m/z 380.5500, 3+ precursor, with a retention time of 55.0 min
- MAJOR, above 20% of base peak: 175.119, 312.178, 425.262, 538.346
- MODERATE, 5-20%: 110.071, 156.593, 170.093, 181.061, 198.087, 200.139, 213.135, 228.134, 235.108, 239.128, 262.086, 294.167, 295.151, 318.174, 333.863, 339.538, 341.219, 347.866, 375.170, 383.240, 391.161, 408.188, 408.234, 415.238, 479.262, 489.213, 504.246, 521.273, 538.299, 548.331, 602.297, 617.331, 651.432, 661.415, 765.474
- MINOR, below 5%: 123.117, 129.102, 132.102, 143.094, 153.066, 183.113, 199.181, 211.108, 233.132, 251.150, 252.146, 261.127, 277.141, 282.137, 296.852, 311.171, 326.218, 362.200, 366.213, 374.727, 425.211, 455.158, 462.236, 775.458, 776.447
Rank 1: NM[Oxidation]LNLLIHR
Est. probability: 99%
Molecular formula: C49H86N16O13S | Monoisotopic mass: 1138.6281 Da | Precursor mass error: +0.1 ppm | Cleavages seen: 7 of 8 | Protein's organism: Homo sapiens | Neutral mass: 1138.628 Da | Residues whose order the peaks leave open: N1-M2
Peak assignments:
  110.071 imm H
  156.593 y2++
  175.119 y1
  198.087 b2-CH4SO
  200.139 int. LN-CO
  213.135 y3++
  228.134 int. LN
  233.132 int. M[Oxidation]L-CO
  251.150 int. IH
  261.127 int. M[Oxidation]L
  262.086 b2
  294.167 y2-H2O
  295.151 y2-NH3
  311.171 b3-CH4SO
  312.178 y2
  326.218 y5++
  341.219 int. LNL
  374.727 y6-NH3++
  375.170 b3
  383.240 y6++
  408.234 y3-NH3
  425.211 b4-CH4SO
  425.262 y3
  489.213 b4
  538.299 b5-CH4SO
  538.346 y4
  602.297 b5
  651.432 y5
  765.474 y6

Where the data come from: The sample was taken from Homo sapiens. Sample conditions: extract: HLA-I bound peptides (immunoprecipitation). The peptides were measured without protease digestion. MS2 spectra: HCD, acquired on Orbitrap Fusion Lumos.